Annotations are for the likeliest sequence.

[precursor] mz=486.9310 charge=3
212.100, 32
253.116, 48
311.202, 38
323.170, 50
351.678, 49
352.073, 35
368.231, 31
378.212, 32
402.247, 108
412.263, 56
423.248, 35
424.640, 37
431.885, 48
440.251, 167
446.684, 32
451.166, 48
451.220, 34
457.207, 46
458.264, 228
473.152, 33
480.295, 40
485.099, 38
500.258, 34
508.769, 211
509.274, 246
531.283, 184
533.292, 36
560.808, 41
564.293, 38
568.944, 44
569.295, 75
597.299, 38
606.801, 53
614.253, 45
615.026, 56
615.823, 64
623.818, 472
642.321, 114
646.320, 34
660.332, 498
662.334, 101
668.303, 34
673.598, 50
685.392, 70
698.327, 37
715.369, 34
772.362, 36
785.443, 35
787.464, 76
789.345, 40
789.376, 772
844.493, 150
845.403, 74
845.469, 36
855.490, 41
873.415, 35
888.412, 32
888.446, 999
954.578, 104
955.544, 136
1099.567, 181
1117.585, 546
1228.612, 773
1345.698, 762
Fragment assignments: 402.247 is y3+ +VQR | 660.332 is y5+ +EE | 789.376 is y6+ +E | 888.446 is y7+ +V | 508.769 is y8++ +K | 1117.585 is y9+ +T | 623.818 is y10++ +E | 1345.698 is y11+ +V | 642.321 is y5-H2O+ | 500.258 is y8-NH3++ | 1099.567 is y9-H2O+ | 1228.612 is y10-H2O+ | 458.264 is internal VETK | 509.274 is y8++ isotope
ID: IVETKVEEEVQR, 99%
Elemental formula: C62H107N17O23; Calculated monoisotopic mass: 1457.7726 Da; Precursor error: -1.0 ppm; Backbone bonds with an ion: 8 of 11; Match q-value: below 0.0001; Source protein: Pole-organizing protein popZ (popZ, A0A0H3C7Y4); Location: 159-170; Taxon: Caulobacter vibrioides; Residues whose order the peaks leave open: V10-R12

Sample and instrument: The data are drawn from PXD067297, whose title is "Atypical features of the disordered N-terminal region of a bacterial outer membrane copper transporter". Sample: Caulobacter vibrioides NA1000. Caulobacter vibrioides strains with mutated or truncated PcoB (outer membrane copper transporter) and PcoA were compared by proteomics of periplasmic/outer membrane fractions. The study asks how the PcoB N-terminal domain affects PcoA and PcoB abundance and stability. Conditions of this sample: strain: NA1000; medium: PYE. Proteins were digested with trypsin. Instrument used: timsTOF Pro.